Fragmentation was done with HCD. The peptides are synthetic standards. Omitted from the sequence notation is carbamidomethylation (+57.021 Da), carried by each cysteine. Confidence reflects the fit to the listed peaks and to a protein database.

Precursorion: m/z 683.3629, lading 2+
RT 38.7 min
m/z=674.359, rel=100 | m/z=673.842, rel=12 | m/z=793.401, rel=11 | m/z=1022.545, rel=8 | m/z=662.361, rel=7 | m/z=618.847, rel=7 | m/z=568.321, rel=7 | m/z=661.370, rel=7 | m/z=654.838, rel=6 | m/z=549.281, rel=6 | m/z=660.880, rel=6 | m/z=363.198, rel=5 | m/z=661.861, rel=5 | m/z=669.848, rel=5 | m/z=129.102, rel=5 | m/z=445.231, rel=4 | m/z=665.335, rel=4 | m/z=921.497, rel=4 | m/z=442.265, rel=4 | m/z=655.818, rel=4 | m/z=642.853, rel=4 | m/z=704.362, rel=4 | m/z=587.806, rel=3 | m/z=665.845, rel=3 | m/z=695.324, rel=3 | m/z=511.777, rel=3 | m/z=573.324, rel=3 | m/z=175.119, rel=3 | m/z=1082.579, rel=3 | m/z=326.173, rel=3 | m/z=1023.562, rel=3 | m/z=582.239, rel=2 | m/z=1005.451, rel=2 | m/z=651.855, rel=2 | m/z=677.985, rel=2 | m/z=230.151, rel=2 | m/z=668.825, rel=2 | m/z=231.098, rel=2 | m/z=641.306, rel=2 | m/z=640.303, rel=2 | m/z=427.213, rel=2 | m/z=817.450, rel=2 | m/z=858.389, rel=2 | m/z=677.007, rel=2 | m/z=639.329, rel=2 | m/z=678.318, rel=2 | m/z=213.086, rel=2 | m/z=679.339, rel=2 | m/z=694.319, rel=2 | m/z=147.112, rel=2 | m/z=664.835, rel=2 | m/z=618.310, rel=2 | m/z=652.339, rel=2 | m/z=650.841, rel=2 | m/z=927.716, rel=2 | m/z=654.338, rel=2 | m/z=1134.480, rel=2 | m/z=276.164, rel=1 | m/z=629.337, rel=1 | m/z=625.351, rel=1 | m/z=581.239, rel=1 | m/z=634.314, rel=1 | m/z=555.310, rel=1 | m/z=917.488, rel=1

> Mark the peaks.
y1 = 175.119, y2 = 276.164, y3 = 363.198, y4 = 549.281, y5 = 662.361, y6 = 793.401, y7 = 921.497, y8 = 1022.545, y8^2 = 511.777, y9^2 = 568.321, y10^2 = 618.847, b2 = 231.098, b4 = 445.231, b5 = 573.324, b6 = 704.362, b7 = 817.450, b2-H2O = 213.086, b3-H2O = 326.173, b4-H2O = 427.213, b5-H2O = 555.310, prec-H2O^2 = 674.359, internal TK = 230.151

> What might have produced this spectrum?
  ETITKMLWSTR (0.99)